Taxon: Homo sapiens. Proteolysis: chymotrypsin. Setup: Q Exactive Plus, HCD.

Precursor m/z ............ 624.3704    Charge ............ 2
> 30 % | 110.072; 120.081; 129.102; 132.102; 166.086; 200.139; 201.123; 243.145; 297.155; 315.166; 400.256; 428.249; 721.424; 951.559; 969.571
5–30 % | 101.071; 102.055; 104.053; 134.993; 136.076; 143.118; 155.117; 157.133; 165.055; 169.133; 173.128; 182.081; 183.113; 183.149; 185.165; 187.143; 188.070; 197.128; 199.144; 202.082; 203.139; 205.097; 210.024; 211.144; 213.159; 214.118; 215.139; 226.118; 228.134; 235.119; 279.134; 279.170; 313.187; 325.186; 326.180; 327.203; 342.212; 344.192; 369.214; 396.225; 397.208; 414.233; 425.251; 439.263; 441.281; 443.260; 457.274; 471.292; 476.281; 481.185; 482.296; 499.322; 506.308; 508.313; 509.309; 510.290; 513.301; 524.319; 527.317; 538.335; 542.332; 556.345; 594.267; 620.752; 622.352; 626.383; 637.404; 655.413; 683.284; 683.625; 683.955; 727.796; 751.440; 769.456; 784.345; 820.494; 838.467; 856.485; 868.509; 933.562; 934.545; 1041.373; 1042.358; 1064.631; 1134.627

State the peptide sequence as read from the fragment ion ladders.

Precursor: m/z 624.3704; charge: 2+; neutral mass: 1246.726 Da.

y series from the C-terminal end, starting value H2O + H+ (19.018):
y1 166.086: +147.068 = F
y2 279.170: +113.084 = L/I
y4 508.313: +229.143 = possibly K + T (order not shown)
y5 622.352: +114.039 = N
y6 721.424: +99.072 = V
y7 820.494: +99.070 = V
Last y -> MH+ (whole peptide): 427.24 = a gap, not read here

b ladder (N-terminus first), start = proton (1.007):
b2 201.123: +200.116 = possibly L/I + S, or T + V (order not shown)
b3 315.166: +114.043 = N
b4 428.249: +113.083 = L/I
b5 527.317: +99.068 = V
b6 626.383: +99.066 = V
b? 969.571: +343.188 = a gap, not read here
What is left from the last b ion to MH+ less water: 260.15 = possibly F + L/I (order not shown)

Combined: [gap 200.116]NLVVN[gap 229.143]LF. These steps give only the mass of each gap. Read L as L or I.

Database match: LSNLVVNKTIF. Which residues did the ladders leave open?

LS weighs 200.116, for the gap of 200.116.
KT weighs 229.143, for the gap of 229.143.
Total: 1246.729 Da calculated, 1246.726 Da from the precursor.

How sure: 99%
Assigned peaks:
- immonium F, 120.081
- y1, 166.086
- a2, 173.128
- b2-H2O, 183.113
- b2, 201.123
- y2, 279.170
- b3-H2O, 297.155
- internal VVN, 313.187
- b3, 315.166
- internal NKT-H2O, 326.180
- internal NLV, 327.203
- internal VNK, 342.212
- internal NKT, 344.192
- a4, 400.256
- internal SNLV, 414.233
- b4, 428.249
- internal VVNK, 441.281
- internal VNKT, 443.260
- internal NKTI, 457.274
- b9-H2O^2+, 476.281
- a5, 499.322
- y4, 508.313
- b5-H2O, 509.309
- b5-NH3, 510.290
- b5, 527.317
- y5, 622.352
- b6, 626.383
- y6, 721.424
- y7, 820.494
- b9-H2O, 951.559
- b9, 969.571